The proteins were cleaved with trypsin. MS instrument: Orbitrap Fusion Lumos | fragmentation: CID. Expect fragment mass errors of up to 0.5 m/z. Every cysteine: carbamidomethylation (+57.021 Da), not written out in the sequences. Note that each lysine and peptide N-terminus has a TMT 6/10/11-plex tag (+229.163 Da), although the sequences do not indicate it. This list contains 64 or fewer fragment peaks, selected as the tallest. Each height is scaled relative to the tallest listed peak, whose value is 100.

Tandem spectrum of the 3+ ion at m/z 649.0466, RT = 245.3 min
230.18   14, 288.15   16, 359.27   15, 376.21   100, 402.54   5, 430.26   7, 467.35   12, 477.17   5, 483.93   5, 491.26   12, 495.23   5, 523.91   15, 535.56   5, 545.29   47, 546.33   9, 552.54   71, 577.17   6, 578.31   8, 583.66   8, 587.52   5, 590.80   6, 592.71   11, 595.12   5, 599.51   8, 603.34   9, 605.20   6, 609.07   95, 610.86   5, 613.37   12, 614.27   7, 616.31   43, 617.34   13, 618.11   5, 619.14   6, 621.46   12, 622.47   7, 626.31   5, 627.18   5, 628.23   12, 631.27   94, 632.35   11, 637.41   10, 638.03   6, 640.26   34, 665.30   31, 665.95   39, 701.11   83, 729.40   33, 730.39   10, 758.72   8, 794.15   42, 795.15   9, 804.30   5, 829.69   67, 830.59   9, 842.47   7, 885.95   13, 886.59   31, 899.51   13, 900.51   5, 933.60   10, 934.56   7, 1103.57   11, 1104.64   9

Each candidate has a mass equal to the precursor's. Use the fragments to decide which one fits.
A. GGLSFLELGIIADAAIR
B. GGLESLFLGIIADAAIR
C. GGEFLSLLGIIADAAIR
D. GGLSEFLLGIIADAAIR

Which one? A, GGLSFLELGIIADAAIR. Count of matched b and y ions: 14 for A, 11 for B, 11 for C and 12 for D.

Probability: 99%
Peak annotations: 288.15 [y2], 359.27 [y3], 430.26 [y4], 467.35 [b7²⁺], 523.91 [b8²⁺], 545.29 [y5], 546.33 [y5 13C], 552.54 [b9²⁺], 609.07 [b10²⁺], 616.31 [y6], 617.34 [y6 13C], 628.23 [y12²⁺], 665.30 [b11²⁺], 701.11 [b12²⁺], 729.40 [y7], 730.39 [y7 13C], 794.15 [b14²⁺], 829.69 [b15²⁺], 842.47 [y8], 885.95 [b16²⁺], 899.51 [y9], 900.51 [y9 13C], 933.60 [b7], 934.56 [b7 13C], 1103.57 [b9], 1104.64 [b9 13C]